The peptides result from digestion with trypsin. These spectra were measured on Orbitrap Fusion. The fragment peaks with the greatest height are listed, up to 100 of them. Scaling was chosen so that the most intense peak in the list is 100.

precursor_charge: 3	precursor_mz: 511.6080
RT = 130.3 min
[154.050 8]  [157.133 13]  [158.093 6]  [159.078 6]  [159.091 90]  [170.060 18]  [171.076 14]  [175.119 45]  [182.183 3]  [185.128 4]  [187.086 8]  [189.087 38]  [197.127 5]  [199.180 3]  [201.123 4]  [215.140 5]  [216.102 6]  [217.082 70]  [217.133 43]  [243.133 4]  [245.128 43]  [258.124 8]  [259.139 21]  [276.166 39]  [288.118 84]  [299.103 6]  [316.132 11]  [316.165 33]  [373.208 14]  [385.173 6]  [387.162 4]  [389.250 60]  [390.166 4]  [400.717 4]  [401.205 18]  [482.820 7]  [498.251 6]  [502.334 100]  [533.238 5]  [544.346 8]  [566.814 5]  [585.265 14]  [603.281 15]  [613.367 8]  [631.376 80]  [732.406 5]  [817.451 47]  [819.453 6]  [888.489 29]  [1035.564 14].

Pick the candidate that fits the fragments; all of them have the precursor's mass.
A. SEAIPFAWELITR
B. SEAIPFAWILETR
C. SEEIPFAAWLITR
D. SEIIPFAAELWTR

A, SEAIPFAWELITR.

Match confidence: 99%
Annotation:
  502.33 y4
  159.09 Imm-W
  288.12 b3
  631.38 y5
  217.08 b2
  389.25 y3
  817.45 y6
  175.12 y1
  245.13 internal-PF
  217.13 internal-PF-28
  276.17 y2
  189.09 a2
  316.17 internal-PFA
  888.49 y7
  259.14 y2-17
  401.21 b4
  373.21 a4
  1035.56 y8
  157.13 internal-AI-28
  613.37 y5-18
  258.12 internal-AW
  158.09 y1-17
  498.25 b5
  197.13 internal-IT-18
  215.14 internal-IT
  566.81 y9(2+)
  243.13 internal-EL
  400.72 y6-17(2+)
  185.13 internal-AI